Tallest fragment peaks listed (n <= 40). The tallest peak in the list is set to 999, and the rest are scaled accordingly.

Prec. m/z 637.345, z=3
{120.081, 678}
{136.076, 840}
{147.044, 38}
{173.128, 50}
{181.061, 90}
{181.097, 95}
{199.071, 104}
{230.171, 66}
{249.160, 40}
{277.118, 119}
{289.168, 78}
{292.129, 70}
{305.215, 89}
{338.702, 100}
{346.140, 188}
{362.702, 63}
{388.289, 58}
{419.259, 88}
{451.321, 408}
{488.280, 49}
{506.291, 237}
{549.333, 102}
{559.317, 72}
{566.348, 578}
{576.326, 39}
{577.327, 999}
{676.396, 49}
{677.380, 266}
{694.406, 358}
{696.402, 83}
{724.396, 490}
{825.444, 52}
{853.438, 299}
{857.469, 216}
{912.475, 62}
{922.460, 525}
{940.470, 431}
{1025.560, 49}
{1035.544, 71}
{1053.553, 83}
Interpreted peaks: 451.321 -> y1, 566.348 -> y2, 694.406 -> y3, 857.469 -> y4, 419.259 -> b1, 506.291 -> b2, 577.327 -> b3, 724.396 -> b4, 853.438 -> b5, 940.470 -> b6, 1053.553 -> b7, 676.396 -> y3-H2O, 677.380 -> y3-NH3, 338.702 -> y3-H2O++, 488.280 -> b2-H2O, 559.317 -> b3-H2O, 922.460 -> b6-H2O, 1035.544 -> b7-H2O, 549.333 -> a3, 696.402 -> a4, 825.444 -> a5, 912.475 -> a6, 1025.560 -> a7, 277.118 -> internal FE, 292.129 -> internal YQ, 120.081 -> imm(F), 136.076 -> imm(Y), 305.215 -> tag ion
Possible sequences:
1. (+304.21)-NSAFESLYQDK(+304.21): almost certain
Formula: C73[13C]14H134N16[15N]4O27
Intensity explained: 89%
Bond coverage: 10 of 10
Taxon: Homo sapiens
Precursor neutral mass: 1909.013 Da
Stretches of unproven order: none

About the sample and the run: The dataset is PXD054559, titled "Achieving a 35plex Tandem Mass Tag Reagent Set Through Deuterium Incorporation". The material is from Homo sapiens. Conditions of this sample: material: cells. Digestion was done with trypsin. The data were collected using HCD fragmentation.